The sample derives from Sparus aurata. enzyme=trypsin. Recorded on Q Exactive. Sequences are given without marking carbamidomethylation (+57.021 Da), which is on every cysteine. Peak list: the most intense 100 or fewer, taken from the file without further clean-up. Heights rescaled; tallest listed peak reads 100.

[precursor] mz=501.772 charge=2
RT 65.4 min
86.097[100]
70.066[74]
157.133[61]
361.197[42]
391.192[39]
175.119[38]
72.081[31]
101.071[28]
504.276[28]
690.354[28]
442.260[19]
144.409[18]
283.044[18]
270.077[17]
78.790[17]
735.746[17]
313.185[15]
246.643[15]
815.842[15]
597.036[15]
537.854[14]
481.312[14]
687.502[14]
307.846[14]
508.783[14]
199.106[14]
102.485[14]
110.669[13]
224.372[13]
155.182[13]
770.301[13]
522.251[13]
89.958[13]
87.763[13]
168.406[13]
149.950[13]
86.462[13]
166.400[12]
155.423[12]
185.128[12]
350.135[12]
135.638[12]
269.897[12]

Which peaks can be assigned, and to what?
* 175.119 = y1 +R
* 391.192 = y3 +SE
* 504.276 = y4 +I
* 690.354 = y5 +W
* 185.128 = b2 +AI
* 313.185 = b3 +Q
* 157.133 = a2
* 86.097 = immonium L/I
* 101.071 = immonium Q

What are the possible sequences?
AIQWISER, probability 0.99

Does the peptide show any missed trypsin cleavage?
No site was missed.